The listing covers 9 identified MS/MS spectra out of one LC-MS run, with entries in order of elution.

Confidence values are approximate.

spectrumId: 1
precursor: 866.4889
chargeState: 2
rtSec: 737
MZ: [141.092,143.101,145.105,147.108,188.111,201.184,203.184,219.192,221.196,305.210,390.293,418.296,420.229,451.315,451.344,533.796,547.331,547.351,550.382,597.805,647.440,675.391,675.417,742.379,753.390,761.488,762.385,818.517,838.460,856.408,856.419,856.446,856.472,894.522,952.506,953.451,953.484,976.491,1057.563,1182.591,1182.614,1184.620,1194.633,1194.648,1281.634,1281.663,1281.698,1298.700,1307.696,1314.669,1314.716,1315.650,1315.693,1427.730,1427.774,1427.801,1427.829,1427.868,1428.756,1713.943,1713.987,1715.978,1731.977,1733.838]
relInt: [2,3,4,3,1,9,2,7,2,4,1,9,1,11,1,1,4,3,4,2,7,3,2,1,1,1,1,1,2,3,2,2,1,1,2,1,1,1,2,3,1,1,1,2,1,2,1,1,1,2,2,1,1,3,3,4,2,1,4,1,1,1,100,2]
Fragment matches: 451.315: y1, 550.382: y2, 894.522: y5, 1057.563: y6, 1314.669: y8, 418.296: b1, 547.331: b2, 675.391: b3, 838.460: b4, 952.506: b5, 1182.591: b7, 1281.663: b8, 305.210: tag ion
Suggested sequence: (itraq8)-IEQYNTEVK(itraq8)
P(correct): 0.99
Chemical formula: C63[13C]14H126N18[15N]2O24; Stretches of unproven order: T6-E7

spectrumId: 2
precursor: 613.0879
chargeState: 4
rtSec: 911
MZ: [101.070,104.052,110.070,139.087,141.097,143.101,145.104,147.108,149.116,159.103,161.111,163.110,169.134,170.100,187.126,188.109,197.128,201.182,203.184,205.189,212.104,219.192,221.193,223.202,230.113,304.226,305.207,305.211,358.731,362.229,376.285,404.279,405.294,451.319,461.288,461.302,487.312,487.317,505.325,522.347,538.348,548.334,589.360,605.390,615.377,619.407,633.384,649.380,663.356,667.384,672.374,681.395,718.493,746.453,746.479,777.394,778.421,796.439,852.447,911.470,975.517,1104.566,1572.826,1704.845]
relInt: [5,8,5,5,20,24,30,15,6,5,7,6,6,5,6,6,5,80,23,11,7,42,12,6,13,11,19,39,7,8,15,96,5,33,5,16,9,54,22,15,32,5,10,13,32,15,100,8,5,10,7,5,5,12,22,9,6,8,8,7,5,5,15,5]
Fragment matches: 451.319: y1, 538.348: y2, 667.384: y3, 796.439: y4, 911.470: y5, 672.374: y6 2+, 1572.826: y8, 852.447: y9 2+, 404.279: b1, 505.325: b2, 633.384: b3, 746.479: b4, 649.380: y3-H2O, 778.421: y4-H2O, 487.317: b2-H2O, 615.377: b3-H2O, 376.285: a1, 605.390: a3, 212.104: internal TQ-H2O, 230.113: internal TQ, 548.334: internal DK(itraq8), 663.356: internal DK(itraq8)D, 101.070: imm(Q), 104.052: imm(M), 305.211: tag ion
Suggested sequence: (itraq8)-VTQIMNDK(itraq8)DEESK(itraq8)
P(correct): 0.99
Chemical formula: C83[13C]21H177N26[15N]3O35S; Source protein: Elongation factor Tu (Ahy_B03g068713, A0A445AB33); Stretches of unproven order: N6-D7

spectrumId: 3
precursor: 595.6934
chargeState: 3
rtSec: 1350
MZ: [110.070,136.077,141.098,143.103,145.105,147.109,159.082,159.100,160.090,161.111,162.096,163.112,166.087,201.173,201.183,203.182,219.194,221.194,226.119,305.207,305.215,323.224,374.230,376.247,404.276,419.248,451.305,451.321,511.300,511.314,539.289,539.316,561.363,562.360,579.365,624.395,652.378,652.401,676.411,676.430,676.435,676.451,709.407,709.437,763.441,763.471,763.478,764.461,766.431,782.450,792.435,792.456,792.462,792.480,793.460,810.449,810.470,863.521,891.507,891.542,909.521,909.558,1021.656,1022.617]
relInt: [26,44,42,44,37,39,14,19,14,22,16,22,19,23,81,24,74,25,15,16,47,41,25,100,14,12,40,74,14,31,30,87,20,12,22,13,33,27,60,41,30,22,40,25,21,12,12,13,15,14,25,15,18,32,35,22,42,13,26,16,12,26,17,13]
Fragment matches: 451.321: y1, 676.430: y3, 763.471: y4, 376.247: b1, 539.316: b2, 652.401: b3, 709.407: b4, 810.470: b5, 909.521: b6, 1022.617: b7, 561.363: y2-H2O, 562.360: y2-NH3, 792.456: b5-H2O, 891.507: b6-H2O, 511.314: a2, 624.395: a3, 136.077: imm(Y), 305.215: tag ion
Suggested sequence: (itraq8)-AYLGTVLSPQK(itraq8)
P(correct): 0.99
Chemical formula: C68[13C]14H137N19[15N]2O22; Stretches of unproven order: P9-Q10

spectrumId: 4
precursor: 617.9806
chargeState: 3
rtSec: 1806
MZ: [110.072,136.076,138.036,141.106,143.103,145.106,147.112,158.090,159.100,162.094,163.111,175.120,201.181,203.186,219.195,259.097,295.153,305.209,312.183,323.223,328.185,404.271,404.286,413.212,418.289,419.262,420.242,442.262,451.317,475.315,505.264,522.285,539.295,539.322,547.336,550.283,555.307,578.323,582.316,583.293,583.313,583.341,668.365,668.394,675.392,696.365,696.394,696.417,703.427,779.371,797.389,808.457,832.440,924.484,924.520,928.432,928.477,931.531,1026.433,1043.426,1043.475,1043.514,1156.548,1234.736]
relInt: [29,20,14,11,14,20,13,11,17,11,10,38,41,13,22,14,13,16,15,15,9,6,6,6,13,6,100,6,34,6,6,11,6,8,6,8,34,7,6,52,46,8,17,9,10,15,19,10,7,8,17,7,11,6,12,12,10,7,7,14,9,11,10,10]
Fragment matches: 175.120: y1, 312.183: y2, 539.295: y4, 797.389: y6, 928.432: y7, 1043.475: y8, 1156.548: y9, 420.242: b1, 583.293: b2, 696.394: b3, 924.484: b5, 158.090: y1-NH3, 295.153: y2-NH3, 522.285: y4-NH3, 779.371: y6-H2O, 1026.433: y8-NH3, 555.307: a2, 668.394: a3, 110.072: imm(H), 136.076: imm(Y)
Suggested sequence: (itraq8)-DYIIDMEENLHR
P(correct): 0.99
Chemical formula: C73[13C]7H126N21[15N]O26S; Source protein: Protein TIC 214 (ycf1, A0A1C7D2B7); Stretches of unproven order: N9-L10

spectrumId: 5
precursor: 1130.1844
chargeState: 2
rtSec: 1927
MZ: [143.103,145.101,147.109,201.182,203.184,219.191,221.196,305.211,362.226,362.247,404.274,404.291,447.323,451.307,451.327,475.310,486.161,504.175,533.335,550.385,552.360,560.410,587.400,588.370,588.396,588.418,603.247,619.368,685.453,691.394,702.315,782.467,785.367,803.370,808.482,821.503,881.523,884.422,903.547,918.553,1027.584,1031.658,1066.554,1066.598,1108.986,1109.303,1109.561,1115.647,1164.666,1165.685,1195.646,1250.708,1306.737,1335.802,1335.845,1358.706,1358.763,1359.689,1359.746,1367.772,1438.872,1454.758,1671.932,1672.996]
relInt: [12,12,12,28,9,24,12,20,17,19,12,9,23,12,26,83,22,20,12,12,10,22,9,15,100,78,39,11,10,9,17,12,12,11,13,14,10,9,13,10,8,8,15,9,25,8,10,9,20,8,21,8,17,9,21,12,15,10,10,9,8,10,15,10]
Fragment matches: 451.327: y1, 821.503: y4, 1164.666: y7, 1671.932: y12, 475.310: b2, 588.396: b3, 685.453: b4, 1438.872: b11, 691.394: y3-NH3, 447.323: a2, 560.410: a3, 305.211: tag ion
Suggested sequence: (itraq8)-GLLPPTVISQQLQEK(itraq8)
P(correct): 0.90
Chemical formula: C88[13C]14H175N25[15N]2O29; Source protein: Malic enzyme (Ahy_B05g074743, A0A444YZP5); Stretches of unproven order: G1-L2, P5-I8, S9-Q11, L12-E14

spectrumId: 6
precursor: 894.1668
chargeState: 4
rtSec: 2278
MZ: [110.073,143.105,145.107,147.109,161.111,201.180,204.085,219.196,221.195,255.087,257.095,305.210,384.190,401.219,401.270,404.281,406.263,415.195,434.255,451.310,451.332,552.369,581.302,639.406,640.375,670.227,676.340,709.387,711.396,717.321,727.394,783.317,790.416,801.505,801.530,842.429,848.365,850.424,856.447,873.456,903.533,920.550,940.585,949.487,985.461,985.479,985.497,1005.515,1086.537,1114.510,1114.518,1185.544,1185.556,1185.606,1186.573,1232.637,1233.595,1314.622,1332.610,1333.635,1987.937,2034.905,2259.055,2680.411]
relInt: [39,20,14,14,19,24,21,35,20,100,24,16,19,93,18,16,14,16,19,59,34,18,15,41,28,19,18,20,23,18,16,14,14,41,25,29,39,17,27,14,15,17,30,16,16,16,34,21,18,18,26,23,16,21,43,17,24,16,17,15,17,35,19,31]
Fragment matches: 401.219: y3, 717.321: y6, 848.365: y7, 1332.610: y13, 406.263: b1, 727.394: b4, 856.447: b5, 985.479: b6, 1114.518: b7, 1185.556: b8, 384.190: y3-NH3, 1314.622: y13-H2O, 709.387: b4-H2O, 1086.537: a7, 110.073: imm(H)
Suggested sequence: (itraq8)-TFSSEEEAIELANDTHYGLGSAVMSNDPER
P(correct): 0.90
Chemical formula: C144[13C]7H233N40[15N]O57S; Stretches of unproven order: F2-S4, I9-Y17, G18-V23, S25-D27, P28-R30

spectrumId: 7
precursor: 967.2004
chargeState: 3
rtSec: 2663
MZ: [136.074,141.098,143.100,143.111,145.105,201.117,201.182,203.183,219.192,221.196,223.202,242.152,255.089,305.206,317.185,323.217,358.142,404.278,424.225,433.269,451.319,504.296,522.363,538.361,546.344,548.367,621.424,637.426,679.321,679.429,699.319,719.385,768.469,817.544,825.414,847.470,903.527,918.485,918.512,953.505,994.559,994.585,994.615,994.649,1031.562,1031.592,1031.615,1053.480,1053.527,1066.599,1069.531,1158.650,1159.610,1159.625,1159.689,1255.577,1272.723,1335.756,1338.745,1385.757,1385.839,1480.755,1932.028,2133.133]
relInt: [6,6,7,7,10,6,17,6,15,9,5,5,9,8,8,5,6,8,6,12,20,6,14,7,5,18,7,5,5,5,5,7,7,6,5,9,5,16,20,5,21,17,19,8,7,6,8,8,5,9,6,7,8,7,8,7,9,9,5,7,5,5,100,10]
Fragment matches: 451.319: y1, 522.363: y2, 621.424: y3, 994.585: y6, 433.269: b1, 719.385: b4, 847.470: b5, 918.485: b6, 1031.592: b7, 1159.625: b8, 1272.723: b9, 136.074: imm(Y)
Suggested sequence: (itraq8)-QATNQALQLLQDNYPEFVAK(itraq8)
P(correct): 0.99
Chemical formula: C116[13C]14H207N33[15N]2O39; Stretches of unproven order: A2-N4, L10-Y14, P15-F17

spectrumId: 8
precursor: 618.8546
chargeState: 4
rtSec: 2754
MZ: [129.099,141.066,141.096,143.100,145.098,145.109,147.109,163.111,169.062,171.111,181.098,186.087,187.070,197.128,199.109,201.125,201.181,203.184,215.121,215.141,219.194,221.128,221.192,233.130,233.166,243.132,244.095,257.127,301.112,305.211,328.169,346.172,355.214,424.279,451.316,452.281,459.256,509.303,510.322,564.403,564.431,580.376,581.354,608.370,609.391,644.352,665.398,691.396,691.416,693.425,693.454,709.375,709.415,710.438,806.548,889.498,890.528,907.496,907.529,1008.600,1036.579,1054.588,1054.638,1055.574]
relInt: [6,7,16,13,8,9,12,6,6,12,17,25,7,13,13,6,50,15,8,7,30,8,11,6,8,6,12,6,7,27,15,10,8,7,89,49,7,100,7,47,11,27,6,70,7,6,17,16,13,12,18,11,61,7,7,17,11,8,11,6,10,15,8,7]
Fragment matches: 451.316: y1, 564.403: y2, 693.454: y3, 452.281: b1, 509.303: b2, 608.370: b3, 709.415: b4, 907.529: b6, 1054.588: b7, 691.416: b4-H2O, 889.498: b6-H2O, 1036.579: b7-H2O, 580.376: a3, 181.098: internal TP-H2O, 186.087: internal AN, 187.070: internal AD, 199.109: internal TP, 201.125: internal VT, 215.141: internal LE-CO, 243.132: internal LE, 244.095: internal DQ, 257.127: internal ANA, 301.112: internal NAD, 305.211: tag ion
Suggested sequence: (itraq8)-FGVTPTFLANADQLEIK(itraq8)
P(correct): 0.99
Chemical formula: C100[13C]14H182N26[15N]2O32; Stretches of unproven order: P5-T6, L8-L14

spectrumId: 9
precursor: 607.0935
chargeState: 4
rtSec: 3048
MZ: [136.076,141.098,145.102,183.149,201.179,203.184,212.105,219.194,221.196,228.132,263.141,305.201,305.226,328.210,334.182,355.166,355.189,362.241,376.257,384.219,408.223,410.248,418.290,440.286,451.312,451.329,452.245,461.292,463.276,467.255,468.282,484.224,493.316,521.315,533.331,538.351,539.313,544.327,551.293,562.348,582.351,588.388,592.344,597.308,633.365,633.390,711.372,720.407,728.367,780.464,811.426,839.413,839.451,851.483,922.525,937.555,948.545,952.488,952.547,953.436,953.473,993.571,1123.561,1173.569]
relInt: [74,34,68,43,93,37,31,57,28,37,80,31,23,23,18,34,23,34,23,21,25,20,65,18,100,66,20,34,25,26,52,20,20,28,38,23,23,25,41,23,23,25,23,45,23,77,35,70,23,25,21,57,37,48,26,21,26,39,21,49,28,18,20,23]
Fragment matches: 451.312: y1, 720.407: y4, 562.348: b3, 633.390: b4, 780.464: b5, 851.483: b6, 922.525: b7, 993.571: b8
Suggested sequence: (itraq8)-GVTAFAAAVSGEINLPGDK(itraq8)
P(correct): 0.90
Chemical formula: C94[13C]14H177N27[15N]2O33; Stretches of unproven order: G1-T3, V9-L15, P16-D18

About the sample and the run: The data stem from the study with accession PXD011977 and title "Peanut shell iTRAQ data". The sample was obtained from Arachis hypogaea. Experimental condition: run type: fraction series; material: shell; extract: high-pH reversed-phase peptide fraction; itraq channels: mixed treatment conditions. Digestion: trypsin. Acquired on TripleTOF 5600.